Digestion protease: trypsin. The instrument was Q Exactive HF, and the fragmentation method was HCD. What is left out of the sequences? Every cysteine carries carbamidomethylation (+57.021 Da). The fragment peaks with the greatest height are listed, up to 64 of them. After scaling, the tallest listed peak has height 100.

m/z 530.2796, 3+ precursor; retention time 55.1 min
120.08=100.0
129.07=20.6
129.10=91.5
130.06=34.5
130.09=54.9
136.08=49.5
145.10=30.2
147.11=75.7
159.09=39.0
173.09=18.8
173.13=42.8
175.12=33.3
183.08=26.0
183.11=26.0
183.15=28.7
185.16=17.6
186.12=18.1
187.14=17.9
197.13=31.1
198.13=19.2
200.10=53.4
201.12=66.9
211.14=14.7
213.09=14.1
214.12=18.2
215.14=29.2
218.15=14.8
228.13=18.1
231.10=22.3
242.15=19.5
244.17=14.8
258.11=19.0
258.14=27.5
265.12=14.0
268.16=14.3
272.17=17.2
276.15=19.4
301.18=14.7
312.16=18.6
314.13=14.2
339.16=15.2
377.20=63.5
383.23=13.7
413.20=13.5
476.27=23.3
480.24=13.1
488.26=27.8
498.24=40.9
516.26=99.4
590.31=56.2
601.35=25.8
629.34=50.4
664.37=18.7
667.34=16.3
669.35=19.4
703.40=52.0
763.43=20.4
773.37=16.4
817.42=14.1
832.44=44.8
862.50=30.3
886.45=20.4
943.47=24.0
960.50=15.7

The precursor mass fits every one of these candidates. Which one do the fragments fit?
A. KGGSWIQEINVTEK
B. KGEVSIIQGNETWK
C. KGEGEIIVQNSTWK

Option A. Ion types: b and y; matched: 12 for A, 3 for B and 3 for C.

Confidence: 0.99
Annotation: 147.11 [y1], 276.15 [y2], 377.20 [y3], 476.27 [y4], 590.31 [y5], 703.40 [y6], 832.44 [y7], 960.50 [y8], 186.12 [b2], 516.26 [b5], 629.34 [b6], 886.45 [b8], 129.10 [y1-H2O], 130.09 [y1-NH3], 258.14 [y2-H2O], 943.47 [y8-NH3], 498.24 [b5-H2O], 488.26 [a5], 601.35 [a6], 159.09 [W immonium]